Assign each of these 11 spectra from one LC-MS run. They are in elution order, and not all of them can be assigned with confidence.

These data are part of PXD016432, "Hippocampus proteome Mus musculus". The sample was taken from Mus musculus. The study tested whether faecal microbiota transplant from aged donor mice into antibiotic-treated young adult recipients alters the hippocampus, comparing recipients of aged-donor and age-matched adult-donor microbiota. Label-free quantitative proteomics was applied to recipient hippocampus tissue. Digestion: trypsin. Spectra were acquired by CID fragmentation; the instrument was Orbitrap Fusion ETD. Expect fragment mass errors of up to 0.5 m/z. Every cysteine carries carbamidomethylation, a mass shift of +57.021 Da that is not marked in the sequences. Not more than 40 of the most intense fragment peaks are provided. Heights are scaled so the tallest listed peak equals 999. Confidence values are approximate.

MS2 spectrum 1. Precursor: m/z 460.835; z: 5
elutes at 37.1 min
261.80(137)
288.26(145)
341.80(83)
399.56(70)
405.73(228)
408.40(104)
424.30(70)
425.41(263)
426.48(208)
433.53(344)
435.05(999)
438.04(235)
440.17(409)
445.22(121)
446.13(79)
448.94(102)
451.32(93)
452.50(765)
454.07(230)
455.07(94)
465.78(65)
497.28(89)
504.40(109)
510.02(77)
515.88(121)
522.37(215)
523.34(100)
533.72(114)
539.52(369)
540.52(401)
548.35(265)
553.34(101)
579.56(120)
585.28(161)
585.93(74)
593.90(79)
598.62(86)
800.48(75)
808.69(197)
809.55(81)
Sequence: [+43.0058]-SRHEEHERPPFVAYPHLR
Confidence in the match: 70%
Fragment annotation: 540.52 y(13)+++, 539.52 b(13)+++, 425.41 y(3), 522.37 y(4), 808.69 b(13)++, 288.26 y(2), 261.80 y(4)++, 515.88 b(12)+++, 504.40 y(4)-H2O, 553.34 b(4), 523.34 y(4) 13C, 341.80 b(5)++, 593.90 b(14)+++, 424.30 b(3)

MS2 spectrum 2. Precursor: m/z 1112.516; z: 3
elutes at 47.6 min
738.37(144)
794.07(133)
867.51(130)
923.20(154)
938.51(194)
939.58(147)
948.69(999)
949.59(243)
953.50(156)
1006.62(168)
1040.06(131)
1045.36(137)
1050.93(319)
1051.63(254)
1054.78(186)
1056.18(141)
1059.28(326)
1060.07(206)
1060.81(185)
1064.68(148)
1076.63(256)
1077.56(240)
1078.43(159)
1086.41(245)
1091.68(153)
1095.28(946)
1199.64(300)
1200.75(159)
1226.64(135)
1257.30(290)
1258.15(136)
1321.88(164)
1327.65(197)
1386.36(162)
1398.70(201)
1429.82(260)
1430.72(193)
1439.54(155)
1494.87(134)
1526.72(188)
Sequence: ALYESEENCEVDPIKCTASSLAEHQANLR via the M+1 peak
Confidence in the match: 75%
Lower-ranked matches: ALYESEENCEVDPIKCTASSLAEHQAN[+0.9840]LR, 10%
Deamidation and a 13C precursor both add about 1 Da.
Organism: Mus musculus
Fragment annotation (first sequence): 948.69 y(17)++, 1050.93 y(27)+++, 1257.30 y(22)++, 1429.82 y(25)++, 1051.63 y(9), 938.51 y(8), 1321.88 y(23)++, 1386.36 y(24)++, 1439.54 b(12), 939.58 y(8) 13C, 738.37 y(6), 867.51 y(7)

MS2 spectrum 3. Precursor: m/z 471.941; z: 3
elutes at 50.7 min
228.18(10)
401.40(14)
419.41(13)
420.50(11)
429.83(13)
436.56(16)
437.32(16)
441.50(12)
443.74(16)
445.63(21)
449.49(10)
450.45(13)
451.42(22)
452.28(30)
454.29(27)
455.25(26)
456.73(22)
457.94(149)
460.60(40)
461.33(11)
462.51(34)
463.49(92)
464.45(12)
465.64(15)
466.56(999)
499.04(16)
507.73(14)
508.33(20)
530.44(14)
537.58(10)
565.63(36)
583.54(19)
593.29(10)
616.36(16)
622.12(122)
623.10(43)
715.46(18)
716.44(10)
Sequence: unassigned

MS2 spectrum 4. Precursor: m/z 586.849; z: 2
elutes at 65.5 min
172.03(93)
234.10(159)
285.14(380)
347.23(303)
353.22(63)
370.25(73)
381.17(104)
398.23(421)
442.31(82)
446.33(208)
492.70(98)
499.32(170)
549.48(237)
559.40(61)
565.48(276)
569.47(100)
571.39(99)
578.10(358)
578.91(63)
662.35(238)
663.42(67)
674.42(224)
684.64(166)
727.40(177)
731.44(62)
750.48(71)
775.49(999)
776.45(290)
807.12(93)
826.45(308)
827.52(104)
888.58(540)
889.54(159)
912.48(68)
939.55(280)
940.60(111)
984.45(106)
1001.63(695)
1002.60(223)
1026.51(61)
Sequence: [+43.0058]-QLITDLVISK
Confidence in the match: 90%
Monoisotopic mass: 1171.6812 Da
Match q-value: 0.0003
Organism: Mus musculus
Fragment annotation: 775.49 y(7), 1001.63 y(9), 888.58 y(8), 398.23 b(3), 285.14 b(2), 578.10 p-H2O++, 826.45 b(7), 347.23 y(3), 776.45 y(7) 13C, 939.55 b(8), 674.42 y(6), 1002.60 y(9) 13C, 446.33 y(4), 727.40 b(6), 499.32 b(4), 234.10 y(2), 889.54 y(8) 13C, 940.60 b(8) 13C, 381.17 b(3)-NH3, 827.52 b(7) 13C, 172.03 b(1), 370.25 a(3), 1026.51 b(9), 559.40 y(5)

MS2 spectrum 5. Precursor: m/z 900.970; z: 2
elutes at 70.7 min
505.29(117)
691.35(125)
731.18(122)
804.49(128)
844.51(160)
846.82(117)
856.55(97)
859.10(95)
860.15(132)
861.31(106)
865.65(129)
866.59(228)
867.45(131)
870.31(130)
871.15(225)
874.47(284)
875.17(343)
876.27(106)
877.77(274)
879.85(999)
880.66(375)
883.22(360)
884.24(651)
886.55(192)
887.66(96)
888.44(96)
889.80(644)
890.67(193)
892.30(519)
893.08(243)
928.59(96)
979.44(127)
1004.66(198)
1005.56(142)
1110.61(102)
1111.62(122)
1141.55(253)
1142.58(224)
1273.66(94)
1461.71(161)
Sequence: [+43.0058]-ALLSTMHTVLWAGETK
Confidence in the match: 25%
Fragment annotation: 892.30 p-H2O++, 1141.55 y(10), 1142.58 y(10) 13C, 1004.66 y(9), 886.55 y(8)-NH3, 1005.56 y(9) 13C, 804.49 y(7), 979.44 b(9)-H2O, 691.35 y(6), 731.18 y(13)++, 505.29 y(5), 1110.61 b(10), 887.66 y(8)-NH3 13C

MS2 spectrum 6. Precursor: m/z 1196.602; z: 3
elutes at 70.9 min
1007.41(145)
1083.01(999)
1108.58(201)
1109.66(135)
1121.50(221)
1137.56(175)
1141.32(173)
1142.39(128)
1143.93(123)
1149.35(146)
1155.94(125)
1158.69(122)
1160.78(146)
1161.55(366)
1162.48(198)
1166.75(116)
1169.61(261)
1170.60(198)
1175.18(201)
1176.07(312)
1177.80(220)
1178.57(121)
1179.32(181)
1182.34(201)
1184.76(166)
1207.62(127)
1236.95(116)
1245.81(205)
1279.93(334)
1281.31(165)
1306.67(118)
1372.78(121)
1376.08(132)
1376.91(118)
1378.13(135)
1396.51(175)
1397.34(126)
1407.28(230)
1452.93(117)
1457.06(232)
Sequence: LLDPEDISVDHPDEKSIITYVVTYYHYFSK via the M+1 peak
Confidence in the match: 60%
Fragment annotation: 1083.01 y(27)+++, 1245.81 y(20)++, 1108.58 y(8), 1396.51 y(23)++, 1141.32 b(20)++, 1007.41 y(7), 1109.66 y(8) 13C, 1207.62 y(9), 1306.67 y(10), 1452.93 y(24)++

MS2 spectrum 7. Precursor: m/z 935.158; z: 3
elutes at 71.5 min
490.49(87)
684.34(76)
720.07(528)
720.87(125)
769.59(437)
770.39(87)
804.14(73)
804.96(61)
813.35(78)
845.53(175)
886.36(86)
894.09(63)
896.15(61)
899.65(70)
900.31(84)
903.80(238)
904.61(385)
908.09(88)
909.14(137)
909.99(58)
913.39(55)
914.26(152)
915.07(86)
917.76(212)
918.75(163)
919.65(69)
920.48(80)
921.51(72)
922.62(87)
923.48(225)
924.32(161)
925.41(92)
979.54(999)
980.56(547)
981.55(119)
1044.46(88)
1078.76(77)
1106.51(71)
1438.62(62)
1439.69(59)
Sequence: not identified

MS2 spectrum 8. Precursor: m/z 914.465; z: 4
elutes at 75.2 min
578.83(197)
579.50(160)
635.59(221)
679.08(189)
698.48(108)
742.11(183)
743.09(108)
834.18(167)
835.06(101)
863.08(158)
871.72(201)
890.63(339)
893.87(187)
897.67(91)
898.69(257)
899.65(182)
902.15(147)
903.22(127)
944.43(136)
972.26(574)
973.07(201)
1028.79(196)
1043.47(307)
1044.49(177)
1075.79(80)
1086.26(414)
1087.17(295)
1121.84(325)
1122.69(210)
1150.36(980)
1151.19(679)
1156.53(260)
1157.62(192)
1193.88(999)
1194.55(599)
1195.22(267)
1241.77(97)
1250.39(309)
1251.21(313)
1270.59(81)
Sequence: [+43.0058]-EAALKESGDVLLSGADIFAELGEVISGAKPAHCEK
Confidence in the match: 30%
Fragment annotation: 1193.88 y(23)++, 1150.36 y(22)++, 972.26 y(18)++, 1086.26 y(20)++, 1121.84 y(21)++, 1250.39 y(24)++, 1043.47 b(10), 1156.53 b(11), 898.69 y(17)++, 635.59 b(12)++, 871.72 y(25)+++, 578.83 b(11)++, 1028.79 y(19)++, 1157.62 b(11) 13C, 679.08 b(13)++, 742.11 y(14)++ or y(21)-H2O+++, 1044.49 b(10) 13C, 863.08 y(16)++, 944.43 b(9)

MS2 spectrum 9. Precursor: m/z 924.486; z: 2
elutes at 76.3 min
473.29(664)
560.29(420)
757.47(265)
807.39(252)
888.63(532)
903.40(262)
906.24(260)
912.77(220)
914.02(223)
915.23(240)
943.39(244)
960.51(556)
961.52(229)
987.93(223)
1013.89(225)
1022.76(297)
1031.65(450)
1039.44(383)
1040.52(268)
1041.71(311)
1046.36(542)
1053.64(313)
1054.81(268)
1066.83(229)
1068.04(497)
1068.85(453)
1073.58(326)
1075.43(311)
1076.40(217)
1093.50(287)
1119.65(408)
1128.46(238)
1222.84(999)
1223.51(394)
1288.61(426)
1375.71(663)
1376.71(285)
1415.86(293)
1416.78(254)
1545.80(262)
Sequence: [+43.0058]-FALITWIGEDVSGLQR
Confidence in the match: 40%
Fragment annotation: 473.29 y(4), 1375.71 b(12), 960.51 y(9), 888.63 b(7), 1288.61 b(11), 560.29 y(5), 1073.58 y(10), 1376.71 b(12) 13C, 757.47 b(6)-H2O or y(7)-NH3, 1545.80 b(14), 903.40 y(8), 943.39 y(9)-NH3, 961.52 y(9) 13C

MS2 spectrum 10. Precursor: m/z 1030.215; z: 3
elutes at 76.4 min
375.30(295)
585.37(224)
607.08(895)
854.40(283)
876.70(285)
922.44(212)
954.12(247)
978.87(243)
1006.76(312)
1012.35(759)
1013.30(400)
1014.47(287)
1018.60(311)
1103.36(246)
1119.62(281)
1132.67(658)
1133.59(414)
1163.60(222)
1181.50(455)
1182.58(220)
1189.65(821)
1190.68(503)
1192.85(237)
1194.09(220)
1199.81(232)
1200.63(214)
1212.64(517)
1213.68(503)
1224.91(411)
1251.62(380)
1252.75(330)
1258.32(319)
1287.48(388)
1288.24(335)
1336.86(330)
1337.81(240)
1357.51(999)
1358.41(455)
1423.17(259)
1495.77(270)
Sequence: GLIDGVVEADLVEALQEFGPISYVVVMPK via the M+1 peak
Confidence in the match: 80%
Lower-ranked matches: GLIDGVVEADLVEALQ[+0.9840]EFGPISYVVVMPK, 5%
Deamidation and a 13C precursor both add about 1 Da.
Organism: Mus musculus
Fragment annotation (first sequence): 1357.51 b(26)++, 1189.65 y(11), 1132.67 y(10), 1190.68 y(11) 13C, 1181.50 b(12), 1133.59 y(10) 13C, 1336.86 y(12), 1258.32 b(24)++, 375.30 y(3), 876.70 b(17)++, 854.40 b(9), 1423.17 b(27)++, 954.12 y(17)++, 978.87 b(19)++, 1337.81 y(12) 13C, 1199.81 b(23)-H2O++, 1163.60 b(12)-H2O, 1182.58 b(12) 13C, 922.44 y(8)

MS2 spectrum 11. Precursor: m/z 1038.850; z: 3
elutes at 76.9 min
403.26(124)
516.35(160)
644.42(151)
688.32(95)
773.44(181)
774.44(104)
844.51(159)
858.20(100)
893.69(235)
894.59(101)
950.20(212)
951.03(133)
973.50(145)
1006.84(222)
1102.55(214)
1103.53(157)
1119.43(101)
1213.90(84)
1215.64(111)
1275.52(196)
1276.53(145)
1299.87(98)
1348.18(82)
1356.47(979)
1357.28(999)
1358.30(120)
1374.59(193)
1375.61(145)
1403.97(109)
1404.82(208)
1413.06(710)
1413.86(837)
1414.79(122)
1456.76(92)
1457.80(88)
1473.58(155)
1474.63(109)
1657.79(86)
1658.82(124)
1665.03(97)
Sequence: SQ[+0.9840]DDEIGDGTTGVVVLAGALLEEAEQLLDR
Confidence in the match: 45%
Fragment annotation: 1356.47 b(27)++, 1413.06 b(28)++, 1006.84 b(21)++, 1102.55 y(9), 773.44 y(6), 516.35 y(4), 844.51 y(7), 1103.53 y(9) 13C, 644.42 y(5), 973.50 y(8), 403.26 y(3), 1658.82 b(17), 1215.64 y(10), 774.44 y(6) 13C, 688.32 b(14)++, 1456.76 y(13), 1457.80 y(13) 13C, 1213.90 y(24)++